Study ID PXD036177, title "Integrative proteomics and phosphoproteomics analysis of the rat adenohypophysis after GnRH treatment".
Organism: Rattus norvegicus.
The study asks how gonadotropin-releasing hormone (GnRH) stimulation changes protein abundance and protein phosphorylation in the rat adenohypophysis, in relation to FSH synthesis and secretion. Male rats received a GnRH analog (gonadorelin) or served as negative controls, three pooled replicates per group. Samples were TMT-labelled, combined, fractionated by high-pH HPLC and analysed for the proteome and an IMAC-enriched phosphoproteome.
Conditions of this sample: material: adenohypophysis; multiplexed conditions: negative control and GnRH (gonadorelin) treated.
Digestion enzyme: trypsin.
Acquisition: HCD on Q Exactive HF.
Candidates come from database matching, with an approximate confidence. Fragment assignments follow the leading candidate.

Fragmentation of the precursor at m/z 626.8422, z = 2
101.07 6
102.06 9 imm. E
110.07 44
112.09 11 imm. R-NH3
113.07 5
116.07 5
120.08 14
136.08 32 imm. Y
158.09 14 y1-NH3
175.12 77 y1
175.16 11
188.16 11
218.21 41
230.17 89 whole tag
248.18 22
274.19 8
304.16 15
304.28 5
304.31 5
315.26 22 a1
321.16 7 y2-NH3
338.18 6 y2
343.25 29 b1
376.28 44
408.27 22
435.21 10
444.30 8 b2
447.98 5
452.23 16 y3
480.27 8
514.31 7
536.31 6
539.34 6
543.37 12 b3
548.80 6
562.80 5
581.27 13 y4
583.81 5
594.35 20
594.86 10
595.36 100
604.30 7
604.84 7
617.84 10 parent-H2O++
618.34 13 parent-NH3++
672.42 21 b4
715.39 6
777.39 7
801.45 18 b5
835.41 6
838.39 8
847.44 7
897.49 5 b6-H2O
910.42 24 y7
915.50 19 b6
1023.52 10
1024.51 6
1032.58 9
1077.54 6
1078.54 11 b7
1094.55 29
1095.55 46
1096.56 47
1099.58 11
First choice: (tmt)-LTVEENYR
Confidence: confident, 99%
Molecular formula: C52[13C]4H90N13[15N]O18
Precursor mass error: +2.9 ppm
Matched intensity: 41%
Backbone bonds with an ion: 7 of 7
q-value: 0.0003
Protein match: Melanoma inhibitory activity protein 2 (Mia2, A0A8I5ZSK4)
Taxon: Rattus norvegicus
Measured neutral mass: 1251.670 Da
Residues the ladder does not order: none